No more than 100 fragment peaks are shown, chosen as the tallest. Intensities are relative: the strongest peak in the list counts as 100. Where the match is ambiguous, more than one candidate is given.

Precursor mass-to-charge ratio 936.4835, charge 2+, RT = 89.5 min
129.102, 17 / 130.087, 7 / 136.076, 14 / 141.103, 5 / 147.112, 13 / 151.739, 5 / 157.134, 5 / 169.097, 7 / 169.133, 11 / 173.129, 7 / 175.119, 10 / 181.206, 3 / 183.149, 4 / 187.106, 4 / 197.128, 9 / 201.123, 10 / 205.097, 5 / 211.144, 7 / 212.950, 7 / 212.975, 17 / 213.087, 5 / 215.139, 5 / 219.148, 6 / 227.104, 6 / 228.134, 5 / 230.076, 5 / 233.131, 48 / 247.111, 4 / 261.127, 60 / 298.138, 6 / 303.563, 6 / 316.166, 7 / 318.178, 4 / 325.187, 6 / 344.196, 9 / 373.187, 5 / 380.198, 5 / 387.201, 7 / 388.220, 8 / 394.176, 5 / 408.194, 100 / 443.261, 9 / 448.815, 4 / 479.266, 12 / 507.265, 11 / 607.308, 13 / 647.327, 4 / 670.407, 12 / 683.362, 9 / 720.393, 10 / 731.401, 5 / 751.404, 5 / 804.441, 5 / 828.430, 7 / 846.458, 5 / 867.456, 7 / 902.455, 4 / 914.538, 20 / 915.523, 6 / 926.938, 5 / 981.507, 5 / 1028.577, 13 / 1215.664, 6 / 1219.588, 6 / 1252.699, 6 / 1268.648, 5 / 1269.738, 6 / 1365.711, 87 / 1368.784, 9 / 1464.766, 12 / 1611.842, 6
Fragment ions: y1-H2O = 129.102, y1-NH3 = 130.087, y1 = 147.112, internal-SL-CO = 173.129, b2-CH4SO = 197.128, internal-SL = 201.123, internal-LN = 228.134, a2 = 233.131, b2 = 261.127, b3-CH4SO = 344.196, a3 = 380.198, b3 = 408.194, b4-CH4SO = 443.261, a4 = 479.266, b4 = 507.265, y5 = 607.308, y12²⁺ = 683.362, y6 = 720.393, y7 = 867.456, y8 = 981.507, y11 = 1268.648, y12 = 1365.711, y13 = 1464.766, y14 = 1611.842
Matches:
- M(+15.99)IFVPSSLNFLSLMEK, probability 0.99
Mods: oxidation on M1 | Formula: C86H138N18O24S2 | Calculated mass: 1870.9573 Da | Precursor error: -2.6 ppm | From protein: Estradiol 17-beta-dehydrogenase 11 (HSD17B11, Q2KIS5) | Protein positions: 272-287

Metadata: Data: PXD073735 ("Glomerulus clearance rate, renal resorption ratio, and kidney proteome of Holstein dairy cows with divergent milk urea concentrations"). This one is from Bos taurus. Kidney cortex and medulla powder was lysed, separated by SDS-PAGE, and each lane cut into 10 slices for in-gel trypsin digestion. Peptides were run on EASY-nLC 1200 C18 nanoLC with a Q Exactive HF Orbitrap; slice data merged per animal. Conditions of this sample: strain: German Holstein; material: kidney cortex and medulla; medium: total mixed ration, 15% crude protein. Digestion of the proteins employed trypsin. Instrument: Q Exactive HF.